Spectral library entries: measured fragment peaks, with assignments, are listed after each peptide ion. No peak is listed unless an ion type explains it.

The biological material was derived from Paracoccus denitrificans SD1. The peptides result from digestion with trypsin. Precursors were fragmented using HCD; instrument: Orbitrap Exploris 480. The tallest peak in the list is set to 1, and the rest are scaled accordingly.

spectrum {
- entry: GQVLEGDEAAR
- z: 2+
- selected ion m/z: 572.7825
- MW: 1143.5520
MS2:
[959.48]=0.28 y9
[860.41]=0.57 y8
[747.33]=0.50 y7
[729.32]=0.05 y7-H2O
[618.28]=0.40 y6
[561.26]=0.03 y5
[446.24]=0.11 y4
[398.24]=0.01 b4
[317.19]=0.06 y3
[285.16]=0.35 b3
[268.13]=0.04 b3-NH3
[246.15]=0.01 y2
[243.13]=0.03 internal LE
[228.13]=0.01 internal QV
[213.16]=0.06 internal VL
[186.09]=1.00 b2
[185.16]=0.08 internal VL-CO
[175.12]=0.06 y1
[169.06]=0.25 b2-NH3
[158.09]=0.03 a2
[86.10]=0.09 imm L/I
[84.05]=0.03 imm E-H2O
}
Match confidence: 99%